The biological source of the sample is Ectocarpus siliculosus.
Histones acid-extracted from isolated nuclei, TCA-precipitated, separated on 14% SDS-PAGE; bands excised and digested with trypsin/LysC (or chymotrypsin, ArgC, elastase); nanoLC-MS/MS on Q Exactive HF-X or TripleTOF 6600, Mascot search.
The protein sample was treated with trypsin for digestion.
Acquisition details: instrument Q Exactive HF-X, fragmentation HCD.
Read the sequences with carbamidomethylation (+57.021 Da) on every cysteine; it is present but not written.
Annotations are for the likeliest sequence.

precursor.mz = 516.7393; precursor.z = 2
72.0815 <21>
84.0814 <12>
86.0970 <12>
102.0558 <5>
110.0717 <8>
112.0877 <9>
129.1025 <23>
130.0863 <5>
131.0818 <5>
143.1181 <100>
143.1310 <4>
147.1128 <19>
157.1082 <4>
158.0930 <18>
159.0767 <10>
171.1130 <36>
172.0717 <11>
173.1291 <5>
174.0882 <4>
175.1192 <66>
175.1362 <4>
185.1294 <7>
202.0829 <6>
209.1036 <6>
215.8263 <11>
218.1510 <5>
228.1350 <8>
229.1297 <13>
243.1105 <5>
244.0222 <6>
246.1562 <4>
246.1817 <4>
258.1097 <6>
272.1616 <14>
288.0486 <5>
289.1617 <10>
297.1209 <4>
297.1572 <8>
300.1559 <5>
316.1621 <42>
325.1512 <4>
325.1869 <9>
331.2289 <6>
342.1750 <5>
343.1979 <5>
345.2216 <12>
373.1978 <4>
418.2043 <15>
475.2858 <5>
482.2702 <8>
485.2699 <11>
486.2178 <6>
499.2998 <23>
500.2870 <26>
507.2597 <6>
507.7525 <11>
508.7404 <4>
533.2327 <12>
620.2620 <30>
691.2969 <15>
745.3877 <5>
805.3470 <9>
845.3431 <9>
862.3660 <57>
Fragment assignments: 175.1192 (y1 +R), 289.1617 (y3 +GG), 418.2043 (y4 +E), 533.2327 (y5 +D), 620.2620 (y6 +S), 691.2969 (y7 +A), 805.3470 (y8 +N), 862.3660 (y9 +G), 171.1130 (b2 +AV), 228.1350 (b3 +G), 342.1750 (b4 +N), 157.1082 (y1-H2O), 158.0930 (y1-NH3), 845.3431 (y9-NH3), 325.1512 (b4-NH3), 143.1181 (a2), 131.0818 (int AS-CO), 159.0767 (int AS), 172.0717 (int GN), 243.1105 (int GNA), 72.0815 (immonium V), 102.0558 (immonium E), 112.0877 (immonium R-NH3)
Top hit: AVGNASDEGGR - 99%
Modifications: none | Monoisotopic mass: 1031.4632 Da | Explained intensity: 55% | Cleavages seen: 8 of 10 | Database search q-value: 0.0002 | Neutral mass: 1031.464 Da